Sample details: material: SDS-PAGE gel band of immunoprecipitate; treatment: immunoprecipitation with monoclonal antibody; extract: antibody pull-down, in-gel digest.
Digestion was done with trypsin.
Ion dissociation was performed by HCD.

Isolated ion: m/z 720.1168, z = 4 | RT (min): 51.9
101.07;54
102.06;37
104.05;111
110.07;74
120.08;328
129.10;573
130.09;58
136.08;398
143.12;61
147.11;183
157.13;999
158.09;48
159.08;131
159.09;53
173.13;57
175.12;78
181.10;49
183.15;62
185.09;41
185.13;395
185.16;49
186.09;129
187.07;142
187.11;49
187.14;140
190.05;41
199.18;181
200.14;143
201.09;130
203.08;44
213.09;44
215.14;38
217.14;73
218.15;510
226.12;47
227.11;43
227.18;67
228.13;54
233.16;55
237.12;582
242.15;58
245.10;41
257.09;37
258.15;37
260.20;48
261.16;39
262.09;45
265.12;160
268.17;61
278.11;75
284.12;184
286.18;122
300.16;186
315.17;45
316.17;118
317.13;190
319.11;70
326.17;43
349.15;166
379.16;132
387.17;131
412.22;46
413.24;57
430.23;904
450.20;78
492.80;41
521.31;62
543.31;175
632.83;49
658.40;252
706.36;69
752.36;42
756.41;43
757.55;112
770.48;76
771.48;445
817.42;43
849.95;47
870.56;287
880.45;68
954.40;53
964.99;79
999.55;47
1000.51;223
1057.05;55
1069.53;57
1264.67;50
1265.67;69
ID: AITYNAMLAETSTVFHQNDVKIPDAK
P(correct): 99%
Modifications: none; Molecular formula: C127H201N33O41S; Theoretical neutral mass: 2876.4378 Da; Error: +0.1 ppm; Bonds covered: 14 of 25; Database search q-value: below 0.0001; Protein: Transmembrane protein 70, mitochondrial (TMEM70, Q9BUB7); Protein positions: 181-206; Organism: Homo sapiens; Observed mass: 2876.438 Da; Residues the ladder does not order: A1-I2, Y4-M7, E10-T11, S12-V14, H16-Q17, N18-D19, V20-K21, P23-D24
Marked peaks: y(1) 147.11; y(2) 218.15; y(4) 430.23; y(5) 543.31; y(7) 770.48; y(9) 999.55; y(11) 1264.67; y(11)^2 632.83; y(12)^2 706.36; y(15)^2 849.95; y(17)^2 964.99; y(18)^2 1000.51; y(19)^2 1057.05; b(2) 185.13; b(3) 286.18; y(1)-H2O 129.10; y(1)-NH3 130.09; y(2)-H2O 200.14; y(3)-H2O 315.17; y(4)-H2O 412.22; b(3)-H2O 268.17; a(2) 157.13; internal NA-CO 158.09; internal DA-CO 159.08; internal PD-CO 185.09; internal NA 186.09; internal DA 187.07; internal IT-CO 187.14; internal AE 201.09; internal AM 203.08; internal PD 213.09; internal IT 215.14; internal TY-CO 237.12; internal TY 265.12; internal YN 278.11; internal PDA 284.12; internal AML 316.17; internal NAM 317.13; internal IPD 326.17; internal YNA 349.15; internal TYN 379.16; internal TYNA 450.20; imm(Q) 101.07; imm(E) 102.06; imm(M) 104.05; imm(H) 110.07; imm(F) 120.08; imm(Y) 136.08; y(11) iso1 1265.67